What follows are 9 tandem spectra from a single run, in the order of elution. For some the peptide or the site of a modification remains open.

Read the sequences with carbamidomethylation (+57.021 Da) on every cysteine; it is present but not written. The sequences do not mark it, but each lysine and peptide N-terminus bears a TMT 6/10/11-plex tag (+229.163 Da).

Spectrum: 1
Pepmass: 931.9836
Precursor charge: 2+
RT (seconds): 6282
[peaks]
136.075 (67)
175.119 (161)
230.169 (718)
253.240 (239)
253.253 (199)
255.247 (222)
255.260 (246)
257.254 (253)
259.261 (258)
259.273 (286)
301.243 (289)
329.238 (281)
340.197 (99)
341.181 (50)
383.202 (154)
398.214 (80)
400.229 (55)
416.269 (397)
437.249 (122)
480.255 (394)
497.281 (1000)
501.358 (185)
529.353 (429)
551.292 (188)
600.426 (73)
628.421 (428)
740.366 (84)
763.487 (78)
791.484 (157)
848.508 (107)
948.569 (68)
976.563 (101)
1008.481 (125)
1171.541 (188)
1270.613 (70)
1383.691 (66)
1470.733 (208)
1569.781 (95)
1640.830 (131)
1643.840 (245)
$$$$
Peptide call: VSLVYGQM(ox)NEPPGAR
Estimated probability: 0.99
Ion assignments: 175.119 -> y(1) +R; 400.229 -> y(4) +PGA; 497.281 -> y(5) +P; 740.366 -> y(7) +NE; 329.238 -> b(1) +V; 416.269 -> b(2) +S; 529.353 -> b(3) +L; 628.421 -> b(4) +V; 791.484 -> b(5) +Y; 848.508 -> b(6) +G; 976.563 -> b(7) +Q; 383.202 -> y(4)-NH3; 480.255 -> y(5)-NH3; 1008.481 -> y(10)-CH4SO; 1171.541 -> y(11)-CH4SO; 1270.613 -> y(12)-CH4SO; 1383.691 -> y(13)-CH4SO; 1470.733 -> y(14)-CH4SO; 301.243 -> a(1); 501.358 -> a(3); 600.426 -> a(4); 763.487 -> a(5); 948.569 -> a(7); 136.075 -> imm(Y); 230.169 -> tag ion

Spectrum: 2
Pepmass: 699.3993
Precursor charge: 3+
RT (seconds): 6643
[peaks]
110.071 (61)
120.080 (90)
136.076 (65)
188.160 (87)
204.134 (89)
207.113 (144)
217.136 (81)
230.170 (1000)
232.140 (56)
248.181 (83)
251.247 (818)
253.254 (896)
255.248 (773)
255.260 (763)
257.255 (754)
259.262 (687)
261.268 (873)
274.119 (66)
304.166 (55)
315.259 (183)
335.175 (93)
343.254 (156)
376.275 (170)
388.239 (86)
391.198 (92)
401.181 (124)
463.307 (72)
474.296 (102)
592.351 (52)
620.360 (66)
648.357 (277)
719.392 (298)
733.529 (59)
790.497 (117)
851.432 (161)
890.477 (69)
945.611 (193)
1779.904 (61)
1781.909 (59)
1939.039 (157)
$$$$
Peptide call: IMSSLEQKEESK
Estimated probability: 0.90
Ion assignments: 376.275 -> y(1) +K; 463.307 -> y(2) +S; 592.351 -> y(3) +E; 343.254 -> b(1) +I; 474.296 -> b(2) +M; 648.357 -> b(4) +SS; 890.477 -> b(6) +LE; 315.259 -> a(1); 620.360 -> a(4); 230.170 -> tag ion

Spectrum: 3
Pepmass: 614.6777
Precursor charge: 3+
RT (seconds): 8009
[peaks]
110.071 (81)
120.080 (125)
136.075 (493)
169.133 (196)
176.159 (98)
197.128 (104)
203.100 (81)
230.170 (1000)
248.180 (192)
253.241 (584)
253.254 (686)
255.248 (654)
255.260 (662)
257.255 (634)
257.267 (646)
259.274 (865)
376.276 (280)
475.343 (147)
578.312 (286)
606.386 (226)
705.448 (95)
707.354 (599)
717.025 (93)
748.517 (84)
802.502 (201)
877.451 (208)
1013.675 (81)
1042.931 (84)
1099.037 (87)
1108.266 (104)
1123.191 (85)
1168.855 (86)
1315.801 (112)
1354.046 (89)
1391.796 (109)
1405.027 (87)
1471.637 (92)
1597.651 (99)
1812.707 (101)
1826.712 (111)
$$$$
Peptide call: YANEIGYPVMVK
Estimated probability: 0.99
Ion assignments: 376.276 -> y(1) +K; 475.343 -> y(2) +V; 606.386 -> y(3) +M; 705.448 -> y(4) +V; 802.502 -> y(5) +P; 578.312 -> b(3) +YAN; 707.354 -> b(4) +E; 877.451 -> b(6) +IG; 136.075 -> imm(Y); 230.170 -> tag ion

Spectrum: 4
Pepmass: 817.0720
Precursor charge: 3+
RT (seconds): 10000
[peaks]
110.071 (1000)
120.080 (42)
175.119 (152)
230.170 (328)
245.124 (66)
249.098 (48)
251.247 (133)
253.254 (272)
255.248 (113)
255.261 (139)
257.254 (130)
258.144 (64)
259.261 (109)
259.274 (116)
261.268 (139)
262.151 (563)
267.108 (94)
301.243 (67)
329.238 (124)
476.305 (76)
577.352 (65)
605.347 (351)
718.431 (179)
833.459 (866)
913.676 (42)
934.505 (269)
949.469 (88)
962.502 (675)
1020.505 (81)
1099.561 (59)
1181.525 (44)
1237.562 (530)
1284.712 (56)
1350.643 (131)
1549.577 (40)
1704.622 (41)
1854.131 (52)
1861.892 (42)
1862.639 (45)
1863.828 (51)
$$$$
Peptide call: VFEIDEHIGCAMSGLIADSR
Estimated probability: 0.99
Ion assignments: 175.119 -> y(1) +R; 262.151 -> y(2) +S; 949.469 -> y(9); 1020.505 -> y(10) +A; 1237.562 -> y(12) +GC; 1350.643 -> y(13) +I; 329.238 -> b(1) +V; 476.305 -> b(2) +F; 605.347 -> b(3) +E; 718.431 -> b(4) +I; 833.459 -> b(5) +D; 962.502 -> b(6) +E; 1099.561 -> b(7) +H; 245.124 -> y(2)-NH3; 301.243 -> a(1); 577.352 -> a(3); 934.505 -> a(6); 249.098 -> int EH-H2O; 258.144 -> int SGL; 267.108 -> int EH; 110.071 -> imm(H); 120.080 -> imm(F); 230.170 -> tag ion

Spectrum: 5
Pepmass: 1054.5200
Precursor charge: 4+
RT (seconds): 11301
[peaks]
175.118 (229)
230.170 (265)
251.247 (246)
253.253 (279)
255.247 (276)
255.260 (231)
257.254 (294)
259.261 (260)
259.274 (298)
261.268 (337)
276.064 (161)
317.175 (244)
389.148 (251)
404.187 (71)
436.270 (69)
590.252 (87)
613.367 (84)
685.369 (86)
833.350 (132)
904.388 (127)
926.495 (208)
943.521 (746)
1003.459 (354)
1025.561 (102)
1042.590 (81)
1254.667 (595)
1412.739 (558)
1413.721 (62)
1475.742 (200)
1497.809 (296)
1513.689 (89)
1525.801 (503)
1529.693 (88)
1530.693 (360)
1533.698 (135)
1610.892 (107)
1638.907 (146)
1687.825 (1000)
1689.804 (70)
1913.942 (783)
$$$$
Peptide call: IMRPTDVPDTGLLCDLLWSDPDKDVAGWGENDR
Estimated probability: 0.90
Ion assignments: 175.118 -> y(1) +R; 404.187 -> y(3) +ND; 590.252 -> y(5) +GE; 833.350 -> y(7) +GW; 904.388 -> y(8) +A; 1003.459 -> y(9) +V; 1475.742 -> y(11) +KD; 1687.825 -> y(13) +PD; 943.521 -> b(6); 1042.590 -> b(7) +V; 1254.667 -> b(9) +PD; 1412.739 -> b(11) +TG; 1638.907 -> b(13) +LL; 613.367 -> b(3)-NH3; 926.495 -> b(6)-NH3; 1025.561 -> b(7)-NH3; 276.064 -> int CD; 389.148 -> int LCD; 685.369 -> int DPDK; 230.170 -> tag ion

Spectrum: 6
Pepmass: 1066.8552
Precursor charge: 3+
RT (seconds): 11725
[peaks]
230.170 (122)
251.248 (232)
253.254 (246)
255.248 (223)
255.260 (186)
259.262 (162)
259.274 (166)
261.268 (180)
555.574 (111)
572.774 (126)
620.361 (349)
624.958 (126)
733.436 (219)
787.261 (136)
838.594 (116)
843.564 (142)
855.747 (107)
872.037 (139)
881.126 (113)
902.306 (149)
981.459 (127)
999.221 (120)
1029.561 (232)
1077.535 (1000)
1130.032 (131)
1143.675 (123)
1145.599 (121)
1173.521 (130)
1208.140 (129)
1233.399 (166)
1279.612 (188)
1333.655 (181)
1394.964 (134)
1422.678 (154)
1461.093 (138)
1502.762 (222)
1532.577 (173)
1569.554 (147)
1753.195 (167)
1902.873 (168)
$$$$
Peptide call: IYNLNDDMACSVAGITSDANVLTNELR
Estimated probability: 0.60
Ion assignments: 1029.561 -> y(9); 1502.762 -> y(14); 620.361 -> b(3) +IYN; 733.436 -> b(4) +L; 1077.535 -> b(7) +NDD; 1279.612 -> b(9) +MA; 230.170 -> tag ion

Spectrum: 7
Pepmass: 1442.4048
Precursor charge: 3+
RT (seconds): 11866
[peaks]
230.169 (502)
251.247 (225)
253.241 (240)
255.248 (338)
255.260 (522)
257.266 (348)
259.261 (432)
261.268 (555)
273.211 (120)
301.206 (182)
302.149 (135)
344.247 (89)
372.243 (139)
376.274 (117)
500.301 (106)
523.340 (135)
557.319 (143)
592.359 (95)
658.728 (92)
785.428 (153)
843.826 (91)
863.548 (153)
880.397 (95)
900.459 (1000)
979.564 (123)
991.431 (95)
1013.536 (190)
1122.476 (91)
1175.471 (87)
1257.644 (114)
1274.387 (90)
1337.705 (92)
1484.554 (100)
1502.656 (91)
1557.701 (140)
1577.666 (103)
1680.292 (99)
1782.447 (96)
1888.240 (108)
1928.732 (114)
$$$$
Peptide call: AAQGIDDIPFGITSNTDIFKEYEM(ox)ESDGVALFK
Estimated probability: 0.90
Ion assignments: 376.274 -> y(1) +K; 523.340 -> y(2) +F; 863.548 -> y(6); 301.206 -> b(1) +A; 372.243 -> b(2) +A; 500.301 -> b(3) +Q; 557.319 -> b(4) +G; 785.428 -> b(6) +ID; 900.459 -> b(7) +D; 1013.536 -> b(8) +I; 1257.644 -> b(10) +PF; 1337.705 -> b(21)-H2O^2; 273.211 -> a(1); 344.247 -> a(2); 302.149 -> int PFG; 230.169 -> tag ion

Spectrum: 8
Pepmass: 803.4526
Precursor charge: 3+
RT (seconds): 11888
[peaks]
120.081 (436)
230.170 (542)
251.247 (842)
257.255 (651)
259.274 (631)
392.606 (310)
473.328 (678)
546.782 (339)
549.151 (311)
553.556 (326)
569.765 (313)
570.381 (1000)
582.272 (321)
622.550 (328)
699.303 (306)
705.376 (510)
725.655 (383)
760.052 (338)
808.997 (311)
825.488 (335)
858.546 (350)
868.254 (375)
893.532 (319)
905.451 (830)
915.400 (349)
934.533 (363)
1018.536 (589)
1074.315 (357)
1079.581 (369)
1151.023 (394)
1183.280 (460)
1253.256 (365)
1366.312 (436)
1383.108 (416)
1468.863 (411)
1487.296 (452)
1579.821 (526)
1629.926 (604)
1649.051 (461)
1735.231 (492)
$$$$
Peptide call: NVFDEAILAALEPPEPPK
Estimated probability: 0.90
Ion assignments: 473.328 -> y(2) +PK; 570.381 -> y(3) +P; 893.532 -> y(6) +PPE; 705.376 -> b(4); 905.451 -> b(6) +EA; 1018.536 -> b(7) +I; 120.081 -> imm(F); 230.170 -> tag ion

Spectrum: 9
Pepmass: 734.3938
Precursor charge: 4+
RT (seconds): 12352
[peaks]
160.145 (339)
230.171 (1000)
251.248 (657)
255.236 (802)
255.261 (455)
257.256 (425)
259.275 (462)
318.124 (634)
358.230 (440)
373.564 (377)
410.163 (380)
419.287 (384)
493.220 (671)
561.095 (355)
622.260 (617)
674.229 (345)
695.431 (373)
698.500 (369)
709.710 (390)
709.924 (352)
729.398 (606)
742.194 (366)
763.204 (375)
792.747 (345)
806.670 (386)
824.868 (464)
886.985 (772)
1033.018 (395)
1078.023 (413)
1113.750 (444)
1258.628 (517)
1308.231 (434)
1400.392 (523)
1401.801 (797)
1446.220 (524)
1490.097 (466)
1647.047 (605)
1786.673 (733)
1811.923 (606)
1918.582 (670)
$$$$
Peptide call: QIEELKSDIEEINSLLESACR
Estimated probability: 0.90
Ion assignments: 493.220 -> y(4); 622.260 -> y(5) +E; 358.230 -> b(1) +Q; 729.398 -> b(4) +IEE; 1401.801 -> b(8); 886.985 -> b(11)^2 +IEE; 318.124 -> y(2)-NH3; 230.171 -> tag ion

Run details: organism=Mytilus galloprovincialis. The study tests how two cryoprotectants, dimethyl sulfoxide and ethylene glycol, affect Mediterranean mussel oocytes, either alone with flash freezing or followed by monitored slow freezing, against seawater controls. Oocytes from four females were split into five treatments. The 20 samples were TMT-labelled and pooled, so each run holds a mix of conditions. Recorded for this sample: material: oocytes; multiplexed conditions: seawater control, DMSO 1.5 M, ethylene glycol 1.5 M, each cryoprotectant with flash freezing or monitored slow freezing; fraction: 5. Protein cleavage by trypsin. Run on LTQ Orbitrap Elite.